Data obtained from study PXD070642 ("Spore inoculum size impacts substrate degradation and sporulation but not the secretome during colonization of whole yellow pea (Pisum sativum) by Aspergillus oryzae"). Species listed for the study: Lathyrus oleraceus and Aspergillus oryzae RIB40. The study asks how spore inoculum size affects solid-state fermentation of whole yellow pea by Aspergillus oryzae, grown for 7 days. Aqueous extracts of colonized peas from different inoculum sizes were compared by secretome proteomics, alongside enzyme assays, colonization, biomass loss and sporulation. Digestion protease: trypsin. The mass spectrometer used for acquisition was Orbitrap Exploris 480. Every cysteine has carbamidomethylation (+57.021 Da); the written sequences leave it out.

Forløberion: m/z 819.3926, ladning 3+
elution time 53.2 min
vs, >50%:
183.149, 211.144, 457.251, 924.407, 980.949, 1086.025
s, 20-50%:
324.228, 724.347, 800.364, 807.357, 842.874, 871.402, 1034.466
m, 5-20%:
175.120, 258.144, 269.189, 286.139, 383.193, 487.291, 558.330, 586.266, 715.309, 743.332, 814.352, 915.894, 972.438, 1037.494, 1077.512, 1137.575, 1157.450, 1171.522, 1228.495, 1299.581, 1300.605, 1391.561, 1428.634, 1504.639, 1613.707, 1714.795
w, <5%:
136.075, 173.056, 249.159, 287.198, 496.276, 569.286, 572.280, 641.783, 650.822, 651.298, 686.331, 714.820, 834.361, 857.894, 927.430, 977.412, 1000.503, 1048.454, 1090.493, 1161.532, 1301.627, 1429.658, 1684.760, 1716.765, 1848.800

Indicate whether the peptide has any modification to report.
No, none.

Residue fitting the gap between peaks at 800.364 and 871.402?
For a gap of 71.038, the match is alanine (A), with residue mass 71.037.

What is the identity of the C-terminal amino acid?
Arginine (R).

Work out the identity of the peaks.
y1 175.120 | y4 457.251 | y5 572.280 | y8 800.364 | y9 871.402 | y10 1034.466 | y11 1171.522 | y11^2 586.266 | y12 1299.581 | y13 1428.634 | y13^2 714.820 | y15 1613.707 | y15^2 807.357 | y16^2 842.874 | y17^2 924.407 | y18^2 980.949 | y19^2 1037.494 | y20^2 1086.025 | y20^3 724.347 | b2 173.056 | b3 286.139 | b4 383.193 | b5 496.276 | y12-NH3^2 641.783 | y16-NH3^2 834.361 | y17-NH3^2 915.894 | y18-NH3^2 972.438 | y20-NH3^2 1077.512 | a3 258.144 | int IP-CO 183.149 | int IP 211.144 | int IPI 324.228 | int PIIY 487.291 | int PIIYA 558.330 | imm(Y) 136.075

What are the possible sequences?
DGIPIIYAGQEQHYAGGNDPANR (0.99)